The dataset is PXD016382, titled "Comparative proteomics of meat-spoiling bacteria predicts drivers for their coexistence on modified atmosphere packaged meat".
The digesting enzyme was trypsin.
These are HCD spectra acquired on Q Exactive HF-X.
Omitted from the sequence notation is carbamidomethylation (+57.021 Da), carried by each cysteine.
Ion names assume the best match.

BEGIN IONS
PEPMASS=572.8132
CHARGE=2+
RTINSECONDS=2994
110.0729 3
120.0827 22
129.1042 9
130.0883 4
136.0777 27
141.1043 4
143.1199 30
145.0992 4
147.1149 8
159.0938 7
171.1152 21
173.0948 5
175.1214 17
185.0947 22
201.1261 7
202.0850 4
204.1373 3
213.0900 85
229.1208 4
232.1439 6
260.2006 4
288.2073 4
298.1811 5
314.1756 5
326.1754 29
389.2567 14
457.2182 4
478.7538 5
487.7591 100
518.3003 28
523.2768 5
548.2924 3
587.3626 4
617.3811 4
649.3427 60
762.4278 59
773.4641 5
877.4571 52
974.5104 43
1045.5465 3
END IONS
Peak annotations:
* 143.1199 = a2
* 171.1152 = b2
* 175.1214 = y1
* 185.0947 = internal-PD-CO
* 201.1261 = internal-DI-CO
* 213.0900 = internal-PD
* 229.1208 = internal-DI
* 288.2073 = y2
* 326.1754 = internal-PDI
* 389.2567 = y3
* 457.2182 = internal-PDIM
* 478.7538 = y8-H2O^2
* 487.7591 = y8^2
* 518.3003 = y4
* 523.2768 = y9^2
* 649.3427 = y5
* 762.4278 = y6
* 877.4571 = y7
* 974.5104 = y8
* 1045.5465 = y9
Matches:
#1 VAPDIMETLR [99%]
Mods: none | Formula: C49H85N13O16S | Calculated mass: 1143.5958 Da | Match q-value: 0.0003 | Measured neutral mass: 1143.612 Da | Order not shown by the fragments: none